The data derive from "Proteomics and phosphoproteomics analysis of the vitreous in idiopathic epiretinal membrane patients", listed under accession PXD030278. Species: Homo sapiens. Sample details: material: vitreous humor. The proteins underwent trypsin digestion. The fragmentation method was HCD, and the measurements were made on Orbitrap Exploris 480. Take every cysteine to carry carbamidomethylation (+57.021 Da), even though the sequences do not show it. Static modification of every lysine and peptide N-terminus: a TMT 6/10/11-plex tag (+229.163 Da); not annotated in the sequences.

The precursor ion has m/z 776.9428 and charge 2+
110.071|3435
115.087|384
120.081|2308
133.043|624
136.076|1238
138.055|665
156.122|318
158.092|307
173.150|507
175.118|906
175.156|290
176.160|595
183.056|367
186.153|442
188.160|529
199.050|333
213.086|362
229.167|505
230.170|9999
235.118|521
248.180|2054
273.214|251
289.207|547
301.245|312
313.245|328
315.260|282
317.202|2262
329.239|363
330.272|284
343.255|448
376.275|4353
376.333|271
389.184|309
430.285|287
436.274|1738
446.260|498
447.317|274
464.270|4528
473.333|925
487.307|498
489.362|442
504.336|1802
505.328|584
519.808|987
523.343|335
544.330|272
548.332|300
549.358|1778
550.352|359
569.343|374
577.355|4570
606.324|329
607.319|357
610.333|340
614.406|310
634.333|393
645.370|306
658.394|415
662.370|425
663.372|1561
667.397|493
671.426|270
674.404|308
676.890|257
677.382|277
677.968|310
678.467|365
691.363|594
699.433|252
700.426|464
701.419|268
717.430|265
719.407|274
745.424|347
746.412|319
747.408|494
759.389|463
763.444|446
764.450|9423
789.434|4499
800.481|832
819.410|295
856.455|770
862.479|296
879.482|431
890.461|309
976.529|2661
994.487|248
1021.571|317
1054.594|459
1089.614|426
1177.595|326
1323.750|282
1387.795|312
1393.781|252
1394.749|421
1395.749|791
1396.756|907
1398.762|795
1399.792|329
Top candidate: SFLPDPYQK
Conf.: 0.99
PTMs: only the fixed ones; Molecular formula: C68[13C]8H115N13[15N]2O19; Theoretical neutral mass: 1551.8703 Da; Backbone bonds with an ion: 8 of 8; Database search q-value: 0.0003; Species: Homo sapiens; Residues the ladder does not order: none
Ion assignments: 120.081 -> immonium F; 136.076 -> immonium Y; 213.086 -> internal PD; 230.170 -> cleaved tag; 289.207 -> a1; 317.202 -> b1; 376.275 -> y1; 389.184 -> internal PYQ; 436.274 -> a2; 446.260 -> b2-H2O; 464.270 -> b2; 487.307 -> y2-NH3; 504.336 -> y2; 549.358 -> a3; 577.355 -> b3; 610.333 -> y8-NH3^2; 667.397 -> y3; 674.404 -> b4; 764.450 -> y4; 789.434 -> b5; 879.482 -> y5; 976.529 -> y6; 1089.614 -> y7